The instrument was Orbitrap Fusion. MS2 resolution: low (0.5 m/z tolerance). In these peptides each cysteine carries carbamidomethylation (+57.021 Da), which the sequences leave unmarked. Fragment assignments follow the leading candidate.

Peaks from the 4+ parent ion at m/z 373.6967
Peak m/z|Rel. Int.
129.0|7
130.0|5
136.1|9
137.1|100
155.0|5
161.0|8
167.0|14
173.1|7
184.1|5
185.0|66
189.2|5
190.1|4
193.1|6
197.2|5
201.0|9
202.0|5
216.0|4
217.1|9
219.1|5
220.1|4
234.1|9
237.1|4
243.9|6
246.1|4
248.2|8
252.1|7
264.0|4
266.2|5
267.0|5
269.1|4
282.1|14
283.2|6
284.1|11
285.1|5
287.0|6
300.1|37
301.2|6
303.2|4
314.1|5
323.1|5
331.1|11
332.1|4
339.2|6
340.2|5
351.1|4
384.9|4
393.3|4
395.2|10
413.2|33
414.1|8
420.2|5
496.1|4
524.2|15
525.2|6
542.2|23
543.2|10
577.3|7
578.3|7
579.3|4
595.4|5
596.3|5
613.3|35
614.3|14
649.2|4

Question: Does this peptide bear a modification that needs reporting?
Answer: Yes, report a heavy SILAC label on K2, a heavy SILAC label on K7 and a heavy SILAC label on R12.

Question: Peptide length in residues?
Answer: Number of residues: 12.

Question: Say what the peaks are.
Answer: 185.0 [y1 +R[Label:13C(6)15N(4)]]; 300.1 [y2 +D]; 542.2 [y4 +EL]; 613.3 [y5 +A]; 284.1 [b2 +FK[Label:13C(6)15N(2)]]; 167.0 [y1-H2O]; 282.1 [y2-H2O]; 524.2 [y4-H2O]; 266.2 [b2-H2O]; 395.2 [b3-H2O or y3-H2O]; 413.2 [y3 or b3]; 543.2 [y4 13C]; 614.3 [y5 13C]

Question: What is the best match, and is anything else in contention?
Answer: {"FK[Label:13C(6)15N(2)]ETNDK[Label:13C(6)15N(2)]AELDR[Label:13C(6)15N(4)]": 0.99}

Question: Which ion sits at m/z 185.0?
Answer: The signal at m/z 185.0 corresponds to y1, namely the last residue (R), charge 1+.

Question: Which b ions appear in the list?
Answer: b2.